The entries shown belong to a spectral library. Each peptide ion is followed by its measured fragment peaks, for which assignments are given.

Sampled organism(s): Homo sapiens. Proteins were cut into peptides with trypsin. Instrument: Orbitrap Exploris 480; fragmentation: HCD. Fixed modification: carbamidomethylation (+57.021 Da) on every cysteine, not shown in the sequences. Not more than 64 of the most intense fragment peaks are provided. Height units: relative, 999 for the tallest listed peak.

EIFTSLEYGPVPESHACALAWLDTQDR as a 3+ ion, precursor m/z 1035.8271
120.081[500] [imm F];
129.102[99];
136.076[333] [imm Y];
155.082[80] [GP internal];
159.092[99] [imm W];
169.134[148] [PV-CO internal];
175.119[310] [y1];
183.149[102];
187.144[162];
197.128[115] [PV internal];
201.123[109] [SL internal];
215.139[561] [a2];
221.128[81] [FT-CO internal];
228.584[319];
231.113[131] [FT-H2O internal];
243.134[368] [b2];
249.123[132] [FT internal];
301.187[80];
318.146[133] [YGP internal];
330.165[90] [SLE internal];
372.192[90] [b3-H2O];
390.201[149] [b3];
431.217[84] [TSLE internal];
473.240[135] [b4-H2O];
519.253[415] [y4];
524.247[85];
542.260[185];
560.270[145] [b5-H2O];
578.280[91] [b5];
634.280[202] [y5];
747.363[302] [y6];
802.399[97] [b7-H2O];
822.882[83];
854.966[136];
866.382[92];
872.389[81];
910.426[119];
933.445[337] [y7];
935.431[999] [y16++];
981.462[101];
1004.477[330] [y8];
1019.533[126];
1033.490[245] [y18++];
1037.548[112];
1062.003[609] [y19++];
1117.565[186] [y9];
1143.535[378] [y20++];
1165.550[433];
1188.611[121] [y10];
1208.055[179] [y21++];
1264.595[107] [y22++];
1308.102[195] [y23++];
1308.581[203];
1309.106[268];
1348.631[266] [y11];
1359.147[133];
1409.597[146];
1419.665[262] [y12];
1497.773[84];
1556.730[92] [y13];
1557.728[103] [y13 isotope];
1643.753[114] [y14];
1708.933[89];
1869.861[357] [y16]
Assignment confidence: very high